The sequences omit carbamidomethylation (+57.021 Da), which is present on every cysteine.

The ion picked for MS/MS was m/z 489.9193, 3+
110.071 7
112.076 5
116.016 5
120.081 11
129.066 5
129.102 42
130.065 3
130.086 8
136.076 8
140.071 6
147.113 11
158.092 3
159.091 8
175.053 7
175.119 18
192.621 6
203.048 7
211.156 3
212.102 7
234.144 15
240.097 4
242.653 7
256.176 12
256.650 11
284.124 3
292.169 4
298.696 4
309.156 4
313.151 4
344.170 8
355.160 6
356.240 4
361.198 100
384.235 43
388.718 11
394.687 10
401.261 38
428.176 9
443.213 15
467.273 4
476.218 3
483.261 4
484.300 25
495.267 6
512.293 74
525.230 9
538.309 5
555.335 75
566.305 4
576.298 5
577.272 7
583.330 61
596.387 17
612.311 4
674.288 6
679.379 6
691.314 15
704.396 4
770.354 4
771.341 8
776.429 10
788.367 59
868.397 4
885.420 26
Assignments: 175.119 is y1; 361.198 is y2; 577.272 is y4; 691.314 is y5; 788.367 is y6; 394.687 is y6 2+; 885.420 is y7; 443.213 is y7 2+; 256.176 is b2; 384.235 is b3; 192.621 is b3 2+; 512.293 is b4; 256.650 is b4 2+; 583.330 is b5; 292.169 is b5 2+; 158.092 is y1-NH3; 344.170 is y2-NH3; 674.288 is y5-NH3; 770.354 is y6-H2O; 771.341 is y6-NH3; 868.397 is y7-NH3; 120.081 is b2-NH3 2+; 495.267 is b4-NH3; 566.305 is b5-NH3; 356.240 is a3; 484.300 is a4; 555.335 is a5; 212.102 is int PN; 309.156 is int PPN; 313.151 is int PNT; 428.176 is int PNTD; 525.230 is int PPNTD; 159.091 is W immonium
ID: RVQQAPPNTDWR
Conf.: near certain, 99%
Close rivals: none
PTMs: none | Share of listed intensity explained: 71% | Backbone bonds with an ion: 9 of 11 | Neutral mass: 1466.736 Da

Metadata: Sample details: run type: standard. The fragments were produced by HCD. Sample: chemically synthesised peptides.